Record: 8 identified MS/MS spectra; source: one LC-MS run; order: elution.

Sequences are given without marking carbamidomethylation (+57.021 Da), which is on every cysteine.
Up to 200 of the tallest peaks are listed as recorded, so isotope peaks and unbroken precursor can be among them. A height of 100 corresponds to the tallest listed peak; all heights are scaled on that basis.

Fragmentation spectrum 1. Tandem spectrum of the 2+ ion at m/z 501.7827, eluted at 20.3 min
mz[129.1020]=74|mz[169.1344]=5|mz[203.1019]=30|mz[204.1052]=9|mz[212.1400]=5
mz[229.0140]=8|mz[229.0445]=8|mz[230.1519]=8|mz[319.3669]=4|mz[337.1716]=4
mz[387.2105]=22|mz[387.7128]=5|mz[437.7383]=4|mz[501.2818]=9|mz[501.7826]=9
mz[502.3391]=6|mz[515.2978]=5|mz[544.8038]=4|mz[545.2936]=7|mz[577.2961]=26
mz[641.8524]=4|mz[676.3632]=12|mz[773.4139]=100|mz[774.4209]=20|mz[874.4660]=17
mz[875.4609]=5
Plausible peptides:
  KTPVSDRVT, high
Protein's organism: Homo sapiens
Labelled peaks: b2-H2O = 212.1400 | b2 = 230.1519 | y7++ = 387.2105 | y7++ M+1 = 387.7128 | y8++ = 437.7383 | p++ = 501.7826 | y5 = 577.2961 | y6 = 676.3632 | y7 = 773.4139 | y7 M+1 = 774.4209 | y8 = 874.4660

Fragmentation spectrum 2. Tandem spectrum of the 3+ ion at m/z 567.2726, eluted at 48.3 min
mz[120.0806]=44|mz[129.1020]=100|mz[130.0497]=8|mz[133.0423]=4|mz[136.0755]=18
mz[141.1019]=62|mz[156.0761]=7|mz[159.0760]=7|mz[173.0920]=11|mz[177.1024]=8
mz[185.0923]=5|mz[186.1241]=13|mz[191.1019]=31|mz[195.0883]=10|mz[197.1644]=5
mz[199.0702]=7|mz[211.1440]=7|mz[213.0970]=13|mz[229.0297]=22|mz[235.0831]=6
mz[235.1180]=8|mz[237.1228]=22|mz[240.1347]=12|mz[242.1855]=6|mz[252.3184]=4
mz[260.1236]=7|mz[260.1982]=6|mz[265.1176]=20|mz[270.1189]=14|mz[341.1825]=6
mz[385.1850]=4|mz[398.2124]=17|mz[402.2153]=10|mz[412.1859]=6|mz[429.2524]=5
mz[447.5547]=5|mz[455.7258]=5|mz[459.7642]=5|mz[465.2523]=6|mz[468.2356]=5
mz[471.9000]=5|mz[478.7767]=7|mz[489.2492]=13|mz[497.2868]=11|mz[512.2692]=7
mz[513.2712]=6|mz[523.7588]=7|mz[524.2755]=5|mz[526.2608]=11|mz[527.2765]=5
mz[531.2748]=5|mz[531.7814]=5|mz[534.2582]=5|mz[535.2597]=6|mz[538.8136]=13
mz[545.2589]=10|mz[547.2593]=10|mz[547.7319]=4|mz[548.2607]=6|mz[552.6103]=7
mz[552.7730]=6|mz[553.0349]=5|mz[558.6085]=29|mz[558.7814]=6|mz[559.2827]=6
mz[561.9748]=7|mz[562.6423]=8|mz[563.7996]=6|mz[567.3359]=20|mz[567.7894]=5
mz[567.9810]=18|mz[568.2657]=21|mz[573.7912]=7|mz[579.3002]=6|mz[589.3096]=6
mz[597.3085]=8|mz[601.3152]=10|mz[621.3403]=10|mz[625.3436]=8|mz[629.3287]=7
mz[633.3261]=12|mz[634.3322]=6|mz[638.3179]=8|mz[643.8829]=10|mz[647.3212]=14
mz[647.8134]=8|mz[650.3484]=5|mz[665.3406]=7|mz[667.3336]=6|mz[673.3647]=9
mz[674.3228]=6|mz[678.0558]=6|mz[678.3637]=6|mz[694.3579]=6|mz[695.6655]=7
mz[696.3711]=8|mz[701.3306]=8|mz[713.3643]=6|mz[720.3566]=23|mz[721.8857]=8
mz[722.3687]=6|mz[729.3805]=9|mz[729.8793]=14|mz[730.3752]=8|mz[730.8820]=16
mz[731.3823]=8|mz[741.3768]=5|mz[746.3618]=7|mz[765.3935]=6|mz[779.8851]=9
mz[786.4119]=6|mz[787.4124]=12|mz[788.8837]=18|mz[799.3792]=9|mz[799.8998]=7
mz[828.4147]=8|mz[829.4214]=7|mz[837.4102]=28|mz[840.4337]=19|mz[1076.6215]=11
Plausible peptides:
  KICSPDKM[Oxidation]IGFSETA, fairly high
Protein's organism: Homo sapiens
Labelled peaks: imm. F = 120.0806 | imm. C(cam) = 133.0423 | y2-H2O = 173.0920 | y2 = 191.1019 | b2 = 242.1855 | b3-NH3 = 385.1850 | b3 = 402.2153 | b4 = 489.2492 | b10++ = 573.7912 | b11-H2O++ = 638.3179 | b11++ = 647.3212 | b6 = 701.3306 | b13-H2O++ = 746.3618

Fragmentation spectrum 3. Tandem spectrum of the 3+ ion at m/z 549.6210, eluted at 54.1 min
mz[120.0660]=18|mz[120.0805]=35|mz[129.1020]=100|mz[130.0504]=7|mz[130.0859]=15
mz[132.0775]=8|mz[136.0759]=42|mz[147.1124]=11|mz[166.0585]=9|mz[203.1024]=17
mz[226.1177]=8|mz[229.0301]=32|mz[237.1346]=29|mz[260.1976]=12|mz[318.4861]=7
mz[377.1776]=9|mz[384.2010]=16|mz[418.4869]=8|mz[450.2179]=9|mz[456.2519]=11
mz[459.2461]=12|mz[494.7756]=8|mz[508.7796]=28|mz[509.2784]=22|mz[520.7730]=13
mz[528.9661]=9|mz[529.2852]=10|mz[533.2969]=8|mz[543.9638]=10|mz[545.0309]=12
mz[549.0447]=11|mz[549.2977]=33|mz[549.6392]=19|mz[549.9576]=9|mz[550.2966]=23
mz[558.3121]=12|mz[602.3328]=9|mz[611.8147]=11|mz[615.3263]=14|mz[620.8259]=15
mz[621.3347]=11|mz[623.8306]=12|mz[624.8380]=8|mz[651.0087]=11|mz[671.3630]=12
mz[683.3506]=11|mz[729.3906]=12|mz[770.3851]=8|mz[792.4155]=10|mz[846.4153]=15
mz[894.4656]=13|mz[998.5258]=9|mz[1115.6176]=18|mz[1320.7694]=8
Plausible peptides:
  KQLRFEDVVNQSSP, fairly high
Protein's organism: Homo sapiens
Labelled peaks: b2-H2O++ = 120.0805 | y2 = 203.1024 | b7++ = 459.2461 | b8++ = 508.7796 | b8++ M+1 = 509.2784 | b9++ = 558.3121 | b9 = 1115.6176

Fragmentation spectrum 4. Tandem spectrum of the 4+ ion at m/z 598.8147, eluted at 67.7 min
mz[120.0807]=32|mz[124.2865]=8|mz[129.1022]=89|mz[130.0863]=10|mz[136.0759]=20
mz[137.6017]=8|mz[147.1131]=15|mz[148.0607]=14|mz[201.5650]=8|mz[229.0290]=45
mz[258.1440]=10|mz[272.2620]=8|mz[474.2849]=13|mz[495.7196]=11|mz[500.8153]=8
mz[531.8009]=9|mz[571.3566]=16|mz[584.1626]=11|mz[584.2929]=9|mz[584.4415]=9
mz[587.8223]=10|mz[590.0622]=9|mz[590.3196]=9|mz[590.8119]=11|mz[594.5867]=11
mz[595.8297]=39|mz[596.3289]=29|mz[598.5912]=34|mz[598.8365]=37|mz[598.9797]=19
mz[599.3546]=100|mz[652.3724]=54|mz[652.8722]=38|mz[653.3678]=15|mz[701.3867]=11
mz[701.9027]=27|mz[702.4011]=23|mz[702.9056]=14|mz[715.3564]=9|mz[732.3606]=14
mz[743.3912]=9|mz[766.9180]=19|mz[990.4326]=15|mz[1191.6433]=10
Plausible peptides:
  KTKGDSDEEVIQDGVRVFIEK, fairly high
Protein's organism: Homo sapiens
Labelled peaks: imm. F = 120.0807 | y1-H2O = 129.1022 | y1-NH3 = 130.0863 | y1 = 147.1131 | y2-H2O = 258.1440 | y8++ = 474.2849 | b9++ = 495.7196 | y9++ = 531.8009 | y10++ = 595.8297 | y10++ M+1 = 596.3289 | y11++ = 652.3724 | y11++ M+1 = 652.8722 | y11++ M+2 = 653.3678 | y12++ = 701.9027 | y12++ M+1 = 702.4011 | y12++ M+2 = 702.9056 | b7 = 732.3606 | b9 = 990.4326

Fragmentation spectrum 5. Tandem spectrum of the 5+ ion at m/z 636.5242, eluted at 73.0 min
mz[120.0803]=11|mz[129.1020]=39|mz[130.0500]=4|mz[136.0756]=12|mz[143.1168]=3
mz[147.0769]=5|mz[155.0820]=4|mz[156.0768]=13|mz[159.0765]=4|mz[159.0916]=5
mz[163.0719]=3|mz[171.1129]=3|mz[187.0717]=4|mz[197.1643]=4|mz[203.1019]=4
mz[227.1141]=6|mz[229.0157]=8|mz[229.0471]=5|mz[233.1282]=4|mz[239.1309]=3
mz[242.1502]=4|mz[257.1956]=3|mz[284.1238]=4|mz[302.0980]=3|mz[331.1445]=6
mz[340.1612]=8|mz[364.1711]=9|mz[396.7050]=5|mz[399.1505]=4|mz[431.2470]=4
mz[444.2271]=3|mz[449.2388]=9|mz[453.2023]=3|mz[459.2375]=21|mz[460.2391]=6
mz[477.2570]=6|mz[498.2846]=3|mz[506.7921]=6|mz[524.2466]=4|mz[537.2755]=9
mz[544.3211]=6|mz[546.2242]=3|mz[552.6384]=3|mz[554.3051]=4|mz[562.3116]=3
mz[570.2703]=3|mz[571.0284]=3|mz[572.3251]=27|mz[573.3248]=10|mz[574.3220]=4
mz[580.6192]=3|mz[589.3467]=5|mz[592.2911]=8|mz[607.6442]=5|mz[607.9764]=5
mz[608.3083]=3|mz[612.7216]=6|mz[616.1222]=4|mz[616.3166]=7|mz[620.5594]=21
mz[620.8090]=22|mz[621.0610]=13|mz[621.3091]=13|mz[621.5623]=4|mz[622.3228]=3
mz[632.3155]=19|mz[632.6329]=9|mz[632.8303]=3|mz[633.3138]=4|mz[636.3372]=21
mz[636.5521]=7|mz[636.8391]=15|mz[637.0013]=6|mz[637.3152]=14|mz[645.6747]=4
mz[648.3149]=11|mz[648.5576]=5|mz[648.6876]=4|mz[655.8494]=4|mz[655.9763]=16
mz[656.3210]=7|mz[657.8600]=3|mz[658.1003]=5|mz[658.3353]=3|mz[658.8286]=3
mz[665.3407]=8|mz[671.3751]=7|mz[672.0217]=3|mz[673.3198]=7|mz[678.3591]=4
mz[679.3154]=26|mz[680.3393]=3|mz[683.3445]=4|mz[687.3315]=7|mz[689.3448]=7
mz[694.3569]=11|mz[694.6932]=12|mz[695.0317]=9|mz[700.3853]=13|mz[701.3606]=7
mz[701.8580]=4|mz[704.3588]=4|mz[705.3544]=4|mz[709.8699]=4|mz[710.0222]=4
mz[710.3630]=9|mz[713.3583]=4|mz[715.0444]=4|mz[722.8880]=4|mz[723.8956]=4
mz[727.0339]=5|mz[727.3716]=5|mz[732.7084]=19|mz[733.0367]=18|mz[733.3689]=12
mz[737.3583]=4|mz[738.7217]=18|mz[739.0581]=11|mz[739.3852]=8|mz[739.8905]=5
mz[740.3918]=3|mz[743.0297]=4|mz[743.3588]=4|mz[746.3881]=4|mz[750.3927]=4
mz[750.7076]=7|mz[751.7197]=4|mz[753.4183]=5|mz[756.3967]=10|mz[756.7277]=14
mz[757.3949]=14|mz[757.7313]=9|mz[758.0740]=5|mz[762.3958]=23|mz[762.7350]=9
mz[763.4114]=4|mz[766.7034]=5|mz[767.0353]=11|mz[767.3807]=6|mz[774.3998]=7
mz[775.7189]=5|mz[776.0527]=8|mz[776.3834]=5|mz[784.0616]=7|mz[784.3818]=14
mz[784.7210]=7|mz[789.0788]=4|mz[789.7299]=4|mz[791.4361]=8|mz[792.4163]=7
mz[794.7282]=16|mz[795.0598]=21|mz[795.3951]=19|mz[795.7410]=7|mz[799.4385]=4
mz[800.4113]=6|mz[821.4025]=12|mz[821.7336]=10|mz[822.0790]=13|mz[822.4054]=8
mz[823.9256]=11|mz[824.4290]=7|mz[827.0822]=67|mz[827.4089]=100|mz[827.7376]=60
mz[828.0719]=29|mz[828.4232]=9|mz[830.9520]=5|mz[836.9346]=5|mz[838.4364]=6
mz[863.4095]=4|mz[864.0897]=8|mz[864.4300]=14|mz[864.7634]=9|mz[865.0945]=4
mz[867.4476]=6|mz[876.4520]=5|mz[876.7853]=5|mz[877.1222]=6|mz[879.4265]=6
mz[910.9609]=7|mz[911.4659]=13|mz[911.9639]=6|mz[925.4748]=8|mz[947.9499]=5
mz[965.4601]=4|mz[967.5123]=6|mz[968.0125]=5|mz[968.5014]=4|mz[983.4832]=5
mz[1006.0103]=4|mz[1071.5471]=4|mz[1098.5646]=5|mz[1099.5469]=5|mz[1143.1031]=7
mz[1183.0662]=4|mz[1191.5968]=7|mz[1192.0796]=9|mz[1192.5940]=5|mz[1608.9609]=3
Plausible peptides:
  KCGIIQPGEDFLCLEGKEFNRRIRNE, fairly high
Protein's organism: Homo sapiens
Labelled peaks: imm. F = 120.0803 | y1-H2O = 130.0500 | internal PGE = 284.1238 | internal GED = 302.0980 | internal CGI = 331.1445 | internal PGED = 399.1505 | a4 = 431.2470 | internal CGII = 444.2271 | b4 = 459.2375 | b4 M+1 = 460.2391 | internal PGEDF = 546.2242 | y13+++ = 554.3051 | b5 = 572.3251 | b5 M+1 = 573.3248 | internal FNRR = 574.3220 | y14+++ = 607.6442 | y14+++ M+1 = 607.9764 | y14+++ M+2 = 608.3083 | b6-NH3 = 683.3445 | y16+++ = 694.3569 | y16+++ M+1 = 694.6932 | y16+++ M+2 = 695.0317 | b6 = 700.3853 | y11-NH3++ = 701.3606 | y11-NH3++ M+1 = 701.8580 | y17+++ = 732.7084 | y17+++ M+1 = 733.0367 | y17+++ M+2 = 733.3689 | y12++ = 774.3998 | y18+++ = 775.7189 | y18+++ M+1 = 776.0527 | y18+++ M+2 = 776.3834 | y19+++ = 794.7282 | y19+++ M+1 = 795.0598 | y19+++ M+2 = 795.3951 | y20+++ = 827.0822 | y13++ = 830.9520 | y14++ = 910.9609 | y14++ M+1 = 911.4659 | y14++ M+2 = 911.9639 | y15++ = 967.5123 | y15++ M+1 = 968.0125 | b9 = 983.4832 | y17++ = 1098.5646 | y19-NH3++ = 1183.0662 | y19++ = 1191.5968

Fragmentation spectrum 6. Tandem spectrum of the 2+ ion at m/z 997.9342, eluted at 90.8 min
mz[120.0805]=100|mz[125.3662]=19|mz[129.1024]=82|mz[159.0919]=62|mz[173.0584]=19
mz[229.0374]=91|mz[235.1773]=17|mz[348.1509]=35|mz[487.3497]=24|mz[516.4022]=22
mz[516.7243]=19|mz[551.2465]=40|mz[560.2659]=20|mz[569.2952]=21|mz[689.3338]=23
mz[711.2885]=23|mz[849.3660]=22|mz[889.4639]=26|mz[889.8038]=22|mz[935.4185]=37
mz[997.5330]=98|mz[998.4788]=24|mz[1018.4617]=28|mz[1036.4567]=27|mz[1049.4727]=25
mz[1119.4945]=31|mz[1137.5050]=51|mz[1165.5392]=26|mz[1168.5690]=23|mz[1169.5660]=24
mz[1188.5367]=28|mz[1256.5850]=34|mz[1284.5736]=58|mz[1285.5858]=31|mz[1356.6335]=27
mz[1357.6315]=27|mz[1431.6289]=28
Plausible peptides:
  KINDDDSFTTFFSETGNG, fairly high
Protein's organism: Homo sapiens
Labelled peaks: imm. F = 120.0805 | y4 = 348.1509 | y7 = 711.2885 | b9 = 1036.4567 | b10-H2O = 1119.4945 | b10 = 1137.5050 | a11 = 1256.5850 | b11 = 1284.5736 | b11 M+1 = 1285.5858 | b12 = 1431.6289

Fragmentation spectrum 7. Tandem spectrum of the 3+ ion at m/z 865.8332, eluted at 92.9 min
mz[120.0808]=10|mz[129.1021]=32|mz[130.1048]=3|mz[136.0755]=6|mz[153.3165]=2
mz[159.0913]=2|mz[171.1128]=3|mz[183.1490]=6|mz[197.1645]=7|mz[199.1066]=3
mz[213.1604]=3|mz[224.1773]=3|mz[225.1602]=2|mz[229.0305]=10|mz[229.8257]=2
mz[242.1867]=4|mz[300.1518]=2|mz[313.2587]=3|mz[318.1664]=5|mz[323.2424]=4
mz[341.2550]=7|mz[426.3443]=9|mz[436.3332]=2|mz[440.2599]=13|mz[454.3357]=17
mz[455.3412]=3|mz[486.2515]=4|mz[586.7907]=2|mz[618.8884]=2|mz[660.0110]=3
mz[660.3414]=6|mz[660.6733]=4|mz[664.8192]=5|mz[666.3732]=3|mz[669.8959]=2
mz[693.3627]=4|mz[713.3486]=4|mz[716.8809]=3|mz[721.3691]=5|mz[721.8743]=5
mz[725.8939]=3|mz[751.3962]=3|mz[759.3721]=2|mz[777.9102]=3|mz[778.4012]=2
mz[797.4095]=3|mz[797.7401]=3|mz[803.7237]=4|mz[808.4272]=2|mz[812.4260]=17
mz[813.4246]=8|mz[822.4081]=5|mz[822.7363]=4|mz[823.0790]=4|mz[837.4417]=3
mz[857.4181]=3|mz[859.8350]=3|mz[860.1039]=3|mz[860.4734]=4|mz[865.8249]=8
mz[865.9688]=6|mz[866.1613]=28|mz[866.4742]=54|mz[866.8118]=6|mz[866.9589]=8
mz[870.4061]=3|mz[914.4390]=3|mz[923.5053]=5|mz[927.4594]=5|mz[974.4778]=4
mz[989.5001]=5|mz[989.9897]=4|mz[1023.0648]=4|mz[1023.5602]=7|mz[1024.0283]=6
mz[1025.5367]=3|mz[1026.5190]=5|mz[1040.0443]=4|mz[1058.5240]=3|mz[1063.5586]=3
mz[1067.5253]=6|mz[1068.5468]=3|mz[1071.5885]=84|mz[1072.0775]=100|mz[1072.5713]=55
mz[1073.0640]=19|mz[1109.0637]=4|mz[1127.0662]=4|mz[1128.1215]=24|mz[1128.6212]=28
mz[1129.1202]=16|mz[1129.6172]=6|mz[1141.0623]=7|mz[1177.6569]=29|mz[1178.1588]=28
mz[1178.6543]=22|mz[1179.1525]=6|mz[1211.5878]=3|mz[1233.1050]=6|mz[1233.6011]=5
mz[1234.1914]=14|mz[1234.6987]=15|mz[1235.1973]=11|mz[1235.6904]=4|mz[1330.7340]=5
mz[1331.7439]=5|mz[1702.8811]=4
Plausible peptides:
  KLVLPSLISSRIYVVDVGSEPRAP, fairly high
Protein's organism: Homo sapiens
Labelled peaks: imm. Y = 136.0755 | internal LV = 213.1604 | b2-H2O = 224.1773 | b2-NH3 = 225.1602 | b2 = 242.1867 | a3 = 313.2587 | b3-H2O = 323.2424 | b3 = 341.2550 | a4 = 426.3443 | b4-H2O = 436.3332 | y4 = 440.2599 | b4 = 454.3357 | b4 M+1 = 455.3412 | y7 = 713.3486 | y8 = 812.4260 | y8 M+1 = 813.4246 | p-H2O+++ = 859.8350 | y9 = 927.4594 | y19++ = 1023.0648 | y19++ M+1 = 1023.5602 | y10 = 1026.5190 | y20++ = 1071.5885 | y21++ = 1128.1215 | y21++ M+1 = 1128.6212 | y21++ M+2 = 1129.1202 | y21++ M+3 = 1129.6172 | y22++ = 1177.6569 | y22++ M+1 = 1178.1588 | y22++ M+2 = 1178.6543 | y22++ M+3 = 1179.1525 | y23++ = 1234.1914 | y23++ M+1 = 1234.6987 | y23++ M+2 = 1235.1973 | y23++ M+3 = 1235.6904

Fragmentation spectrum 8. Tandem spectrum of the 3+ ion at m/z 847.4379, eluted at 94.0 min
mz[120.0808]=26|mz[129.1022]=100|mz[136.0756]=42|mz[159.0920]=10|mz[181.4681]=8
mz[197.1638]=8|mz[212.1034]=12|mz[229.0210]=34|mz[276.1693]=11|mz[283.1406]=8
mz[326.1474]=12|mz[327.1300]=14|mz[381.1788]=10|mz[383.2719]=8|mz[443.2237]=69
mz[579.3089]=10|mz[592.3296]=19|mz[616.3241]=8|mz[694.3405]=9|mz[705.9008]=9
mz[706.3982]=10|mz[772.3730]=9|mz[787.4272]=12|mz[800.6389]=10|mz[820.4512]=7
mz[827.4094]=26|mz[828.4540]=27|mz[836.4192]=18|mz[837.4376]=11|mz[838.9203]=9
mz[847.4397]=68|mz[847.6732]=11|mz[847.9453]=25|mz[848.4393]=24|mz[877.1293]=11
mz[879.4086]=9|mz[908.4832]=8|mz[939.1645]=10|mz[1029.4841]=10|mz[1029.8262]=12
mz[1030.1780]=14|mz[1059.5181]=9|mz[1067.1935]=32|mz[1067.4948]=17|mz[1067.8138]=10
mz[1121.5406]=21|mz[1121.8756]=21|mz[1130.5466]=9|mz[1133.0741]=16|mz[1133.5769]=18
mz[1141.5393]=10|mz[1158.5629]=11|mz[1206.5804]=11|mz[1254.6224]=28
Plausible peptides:
  KFPNRLNLEAINYMAADGDFKI, fairly high
Protein's organism: Homo sapiens
Labelled peaks: imm. F = 120.0808 | imm. Y = 136.0756 | b2 = 276.1693 | y5 = 579.3089 | b10++ = 592.3296 | y6 = 694.3405 | b12++ = 705.9008 | b12++ M+1 = 706.3982 | b13++ = 787.4272 | y15-NH3++ = 827.4094 | y8 = 836.4192 | p+++ = 847.4397 | y20++ = 1133.0741 | y20++ M+1 = 1133.5769 | y21++ = 1206.5804

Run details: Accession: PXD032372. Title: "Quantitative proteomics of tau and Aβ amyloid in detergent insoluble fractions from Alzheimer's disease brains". Biological source: Homo sapiens. Recorded for this sample: material: frontal cortex; clinical group: Alzheimer's disease. Peptides were produced with Lys-N as the protease. The measurements used Orbitrap Eclipse as the mass spectrometer and HCD for fragmentation.